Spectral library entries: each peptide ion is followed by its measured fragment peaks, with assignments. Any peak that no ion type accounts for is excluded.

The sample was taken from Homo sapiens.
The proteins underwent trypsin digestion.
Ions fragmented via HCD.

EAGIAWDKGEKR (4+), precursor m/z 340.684
(143.119,63%) "int(GI-CO)"
(159.093,26%) "imm. W"
(171.114,12%) "int(GI)"
(173.094,2%) "a2"
(175.121,23%) "y1"
(183.078,17%) "b2-H2O"
(230.130,10%) "int(AW-CO)"
(242.152,2%) "int(AGI)"
(258.128,7%) "int(AW)"
(300.679,6%) "y5-NH3++"
(302.117,4%) "int(WD)"
(303.216,24%) "y2"
(309.192,27%) "y5++"
(330.513,12%) "y8+++"
(353.186,4%) "b4-H2O"
(357.701,4%) "y6-H2O++"
(358.192,2%) "y6-NH3++"
(366.707,35%) "y6++"
(373.153,2%) "int(AWD)"
(387.216,2%) "y10+++"
(450.740,2%) "y7-H2O++"
(451.234,13%) "y7-NH3++"
(459.747,56%) "y7++"
(486.261,4%) "y8-H2O++"
(489.282,35%) "y4"
(495.267,100%) "y8++"
(551.806,2%) "y9++"
(580.319,8%) "y10++"
(617.380,19%) "y5"
(732.406,31%) "y6"
Est. probability: 99%

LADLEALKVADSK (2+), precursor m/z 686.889
(102.055,6%) "imm. E"
(129.103,41%) "y1-H2O"
(130.086,8%) "y1-NH3"
(147.113,16%) "y1"
(157.134,36%) "a2"
(185.129,38%) "b2"
(201.124,16%) "int(DL-CO)"
(215.139,5%) "int(LE-CO)"
(216.135,10%) "y2-H2O"
(229.119,10%) "int(DL)"
(234.145,100%) "y2"
(243.134,7%) "int(LE)"
(300.155,90%) "b3"
(314.171,6%) "int(LEA)"
(349.173,11%) "y3"
(358.162,8%) "int(DLE)"
(385.246,16%) "a4"
(413.241,9%) "b4"
(414.237,4%) "int(KVAD)"
(420.209,19%) "y4"
(429.199,19%) "int(ADLE)"
(519.277,20%) "y5"
(537.317,13%) "y10++"
(542.276,13%) "b5"
(594.827,23%) "y11++"
(613.315,19%) "b6"
(630.347,26%) "y12++"
(647.373,32%) "y6"
(677.886,6%) "p-H2O++"
(678.380,7%) "p-NH3++"
(726.402,8%) "b7"
(760.451,21%) "y7"
(831.492,43%) "y8"
(942.522,7%) "y9-H2O"
(953.561,6%) "b9"
(954.562,8%) "b9 isotope"
(960.538,43%) "y9"
(1073.614,13%) "y10"
(1139.634,30%) "b11"
(1188.648,25%) "y11"
Est. probability: 99%

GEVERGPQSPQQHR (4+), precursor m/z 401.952
(110.072,16%) "imm. H"
(112.088,7%) "imm. R-NH3"
(155.081,6%) "int(GP)"
(158.093,6%) "y1-NH3"
(159.077,100%) "a2"
(175.119,43%) "y1"
(187.072,59%) "b2"
(198.124,6%) "int(PQ-CO)"
(226.119,16%) "int(PQ)"
(286.150,6%) "int(ER)"
(312.178,23%) "y2"
(325.162,5%) "int(ERG-H2O)"
(333.178,6%) "y5++"
(343.173,6%) "int(ERG)"
(385.219,7%) "int(VER)"
(423.212,9%) "y3-NH3"
(439.241,10%) "int(RGPQ)"
(440.237,47%) "y3"
(551.268,20%) "y4-NH3"
(553.273,15%) "b5-H2O"
(568.292,57%) "y4"
(648.324,11%) "y5-NH3"
(665.348,98%) "y5"
(735.354,3%) "y6-NH3"
(752.377,27%) "y6"
Est. probability: 99%